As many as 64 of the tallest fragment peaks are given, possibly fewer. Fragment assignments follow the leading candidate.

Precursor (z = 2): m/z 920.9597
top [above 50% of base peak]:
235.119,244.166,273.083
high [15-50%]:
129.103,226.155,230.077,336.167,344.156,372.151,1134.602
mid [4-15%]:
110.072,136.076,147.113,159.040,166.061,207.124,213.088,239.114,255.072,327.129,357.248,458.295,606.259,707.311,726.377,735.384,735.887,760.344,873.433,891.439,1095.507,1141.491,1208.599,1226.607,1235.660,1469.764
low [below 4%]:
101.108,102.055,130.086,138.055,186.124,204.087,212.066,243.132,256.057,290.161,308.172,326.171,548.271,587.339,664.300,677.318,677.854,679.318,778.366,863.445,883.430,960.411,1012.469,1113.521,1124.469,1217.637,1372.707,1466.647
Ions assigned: 147.113 y1; 244.166 y2; 357.248 y3; 458.295 y4; 587.339 y5; 1134.602 y10; 1235.660 y11; 1372.707 y12; 1469.764 y13; 735.384 y13²⁺; 159.040 b1; 273.083 b2; 372.151 b3; 606.259 b5; 707.311 b6; 1141.491 b10; 129.103 y1-H2O; 130.086 y1-NH3; 226.155 y2-H2O; 1217.637 y11-H2O; 677.854 y12-H2O²⁺; 726.377 y13-H2O²⁺; 255.072 b2-H2O; 256.057 b2-NH3; 960.411 b9-H2O; 1124.469 b10-NH3; 1466.647 b13-H2O; 344.156 a3; 679.318 a6; 207.124 PH-CO internal; 235.119 PH internal; 239.114 HT internal; 243.132 IE internal; 336.167 PHT internal; 548.271 PSSYI internal; 677.318 PSSYIE internal; 101.108 imm. K; 102.055 imm. E; 110.072 imm. H; 136.076 imm. Y; 735.887 y13²⁺ M+1
Matches:
* (+43.01)-DNVPHTPSSYIETLPK, 99%
Modified residues: carbamylation on the N-terminus
Molecular formula: C81H125N21O28
Theoretical neutral mass: 1839.9003 Da
Precursor mass error: +2.5 ppm
Bonds covered: 12 of 15
From protein: Nucleosome assembly protein 1-like 4 (NAP1L4, Q99733)
Position in protein: 46-61
Organism: Homo sapiens

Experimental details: The material is from Homo sapiens. Conditions of this sample: material: colon tissue; method: LC-MS/MS, Q Exactive HF. The method of fragmentation was HCD.